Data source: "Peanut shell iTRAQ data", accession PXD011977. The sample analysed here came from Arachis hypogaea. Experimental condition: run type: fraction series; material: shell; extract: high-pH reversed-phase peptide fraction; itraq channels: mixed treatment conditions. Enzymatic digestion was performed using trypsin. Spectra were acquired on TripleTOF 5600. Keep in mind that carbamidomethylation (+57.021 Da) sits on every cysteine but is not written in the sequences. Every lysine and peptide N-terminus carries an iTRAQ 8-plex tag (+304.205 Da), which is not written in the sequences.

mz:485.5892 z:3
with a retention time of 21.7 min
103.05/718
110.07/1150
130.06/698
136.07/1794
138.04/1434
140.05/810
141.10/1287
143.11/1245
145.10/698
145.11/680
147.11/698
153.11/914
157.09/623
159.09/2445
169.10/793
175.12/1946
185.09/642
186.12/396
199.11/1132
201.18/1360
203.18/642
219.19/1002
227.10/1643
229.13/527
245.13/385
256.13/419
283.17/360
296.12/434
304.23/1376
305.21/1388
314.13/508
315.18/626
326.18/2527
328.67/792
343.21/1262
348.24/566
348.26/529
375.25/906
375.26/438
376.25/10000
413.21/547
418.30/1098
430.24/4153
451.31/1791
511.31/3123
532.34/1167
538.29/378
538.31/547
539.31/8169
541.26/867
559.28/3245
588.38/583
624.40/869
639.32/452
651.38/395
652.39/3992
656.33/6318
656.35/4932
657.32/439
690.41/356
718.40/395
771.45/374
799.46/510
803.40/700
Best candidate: AYLFPESPAR
How sure: 99%
Modified residues: only the fixed ones
Theoretical neutral mass: 1453.7872 Da
Share of listed intensity explained: 65%
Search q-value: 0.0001
Stretches of unproven order: P8-A9
Fragment annotation:
ion	m/z
y1	175.12
y3	343.21
y4	430.24
y5	559.28
y6	656.33
y6++	328.67
y7	803.40
b1	376.25
b2	539.31
b3	652.39
b4	799.46
y2-NH3	229.13
y3-NH3	326.18
y4-NH3	413.21
y5-H2O	541.26
y6-NH3	639.32
a1	348.26
a2	511.31
a3	624.40
internal-PA-CO	141.10
internal-PA	169.10
internal-SP	185.09
internal-PE-CO	199.11
internal-PE	227.10
internal-PES-H2O	296.12
internal-PES	314.13
immonium Y	136.07
whole tag	305.21